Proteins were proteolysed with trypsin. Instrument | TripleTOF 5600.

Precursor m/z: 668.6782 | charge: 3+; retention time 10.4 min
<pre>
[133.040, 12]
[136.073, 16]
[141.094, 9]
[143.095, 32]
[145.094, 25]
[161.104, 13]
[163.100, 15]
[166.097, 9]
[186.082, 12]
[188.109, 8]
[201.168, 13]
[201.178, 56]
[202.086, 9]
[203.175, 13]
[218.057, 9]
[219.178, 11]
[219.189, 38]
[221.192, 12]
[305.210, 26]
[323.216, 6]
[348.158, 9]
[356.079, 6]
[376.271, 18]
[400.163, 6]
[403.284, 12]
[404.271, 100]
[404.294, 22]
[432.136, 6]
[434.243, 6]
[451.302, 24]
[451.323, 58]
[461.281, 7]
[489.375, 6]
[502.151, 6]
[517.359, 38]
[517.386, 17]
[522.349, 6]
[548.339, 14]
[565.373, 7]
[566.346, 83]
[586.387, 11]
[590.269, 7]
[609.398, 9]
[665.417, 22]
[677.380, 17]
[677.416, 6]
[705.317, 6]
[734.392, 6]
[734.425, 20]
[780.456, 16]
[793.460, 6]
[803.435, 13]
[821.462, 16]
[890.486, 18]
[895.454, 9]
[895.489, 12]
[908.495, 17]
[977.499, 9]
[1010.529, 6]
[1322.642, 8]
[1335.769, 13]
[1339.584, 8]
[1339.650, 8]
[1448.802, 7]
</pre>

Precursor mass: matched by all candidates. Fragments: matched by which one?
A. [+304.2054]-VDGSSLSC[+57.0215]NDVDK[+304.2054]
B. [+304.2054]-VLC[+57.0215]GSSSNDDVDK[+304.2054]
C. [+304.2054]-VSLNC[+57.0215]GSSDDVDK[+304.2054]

Pick B, [+304.2054]-VLC[+57.0215]GSSSNDDVDK[+304.2054]. How many b and y ions does each candidate match? 4 for A, 9 for B and 5 for C.

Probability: 99%
Annotated peaks: [(432.136, "internal SNDD"), (451.323, "y1"), (489.375, "a2"), (517.359, "b2"), (548.339, "y2-H2O"), (566.346, "y2"), (665.417, "y3"), (734.425, "b4"), (780.456, "y4"), (793.460, "a5"), (803.435, "b5-H2O"), (821.462, "b5"), (890.486, "b6-H2O"), (895.454, "y5"), (908.495, "b6"), (977.499, "b7-H2O"), (1339.584, "b10")]